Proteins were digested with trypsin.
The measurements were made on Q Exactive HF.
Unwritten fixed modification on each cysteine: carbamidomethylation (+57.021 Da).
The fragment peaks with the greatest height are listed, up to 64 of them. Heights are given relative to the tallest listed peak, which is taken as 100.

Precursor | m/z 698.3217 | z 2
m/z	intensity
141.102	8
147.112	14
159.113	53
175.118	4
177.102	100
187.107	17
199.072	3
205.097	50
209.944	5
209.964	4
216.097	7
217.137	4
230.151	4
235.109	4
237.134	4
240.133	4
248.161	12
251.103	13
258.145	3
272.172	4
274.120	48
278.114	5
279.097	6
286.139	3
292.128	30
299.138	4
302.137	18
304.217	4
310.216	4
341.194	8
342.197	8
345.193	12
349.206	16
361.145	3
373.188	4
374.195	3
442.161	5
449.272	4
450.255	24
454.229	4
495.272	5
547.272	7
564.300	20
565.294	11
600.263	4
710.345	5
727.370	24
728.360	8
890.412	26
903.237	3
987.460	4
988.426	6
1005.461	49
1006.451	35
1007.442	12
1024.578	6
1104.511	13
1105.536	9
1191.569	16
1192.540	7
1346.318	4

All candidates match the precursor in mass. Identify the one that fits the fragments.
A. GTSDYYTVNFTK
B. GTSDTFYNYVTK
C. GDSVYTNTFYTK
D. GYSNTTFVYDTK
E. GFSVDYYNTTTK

E, namely GFSVDYYNTTTK. b and y ions with a match: 2 for A, 2 for B, 2 for C, 2 for D and 12 for E.

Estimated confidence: secure
Peak labels:
147.11 y1
159.11 SV-CO internal
177.10 a2
187.11 SV internal
205.10 b2
216.10 NT internal
230.15 y2-H2O
235.11 FS internal
248.16 y2
251.10 DY-CO internal
274.12 b3-H2O
278.11 YN internal
279.10 DY internal
292.13 b3
302.14 SVD internal
349.21 y3
373.19 b4-H2O
442.16 DYY internal
450.26 y4
547.27 y5-NH3
564.30 y5
710.35 y6-NH3
727.37 y6
890.41 y7
987.46 y8-H2O
988.43 y8-NH3
1005.46 y8
1104.51 y9
1191.57 y10